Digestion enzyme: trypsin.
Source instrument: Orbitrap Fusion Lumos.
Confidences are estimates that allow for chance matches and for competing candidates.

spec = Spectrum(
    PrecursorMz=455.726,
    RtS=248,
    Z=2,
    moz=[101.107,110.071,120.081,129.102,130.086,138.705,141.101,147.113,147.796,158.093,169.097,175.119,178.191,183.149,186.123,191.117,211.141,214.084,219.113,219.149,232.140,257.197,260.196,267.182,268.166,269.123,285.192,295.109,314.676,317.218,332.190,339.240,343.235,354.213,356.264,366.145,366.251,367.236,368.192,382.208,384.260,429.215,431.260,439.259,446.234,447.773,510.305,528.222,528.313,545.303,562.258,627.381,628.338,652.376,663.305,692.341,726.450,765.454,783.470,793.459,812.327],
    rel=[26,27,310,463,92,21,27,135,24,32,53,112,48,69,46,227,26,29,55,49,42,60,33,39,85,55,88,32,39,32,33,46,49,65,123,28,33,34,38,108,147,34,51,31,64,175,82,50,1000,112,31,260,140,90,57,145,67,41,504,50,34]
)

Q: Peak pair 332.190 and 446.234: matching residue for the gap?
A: The residue mass of asparagine (N) is 114.043, which matches the gap of 114.044.

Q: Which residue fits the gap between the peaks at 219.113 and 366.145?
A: Gap: 147.032 | Match: methionine (M) with oxidation | Residue mass: 147.035

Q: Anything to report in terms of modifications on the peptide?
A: Yes, list oxidation on M3.

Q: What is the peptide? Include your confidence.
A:
#1 AFM(ox)VNGQK [high, 99%]

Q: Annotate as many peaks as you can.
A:
- y1 +K, 147.11
- y3 +GQ, 332.19
- y4 +N, 446.23
- y5 +V, 545.30
- y6 +M(ox), 692.34
- b2 +AF, 219.11
- b3 +M(ox), 366.15
- y1-H2O, 129.10
- y1-NH3, 130.09
- y6-CH4SO, 628.34
- a2, 191.12
- immonium K, 101.11
- immonium F, 120.08

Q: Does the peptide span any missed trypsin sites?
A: No missed sites.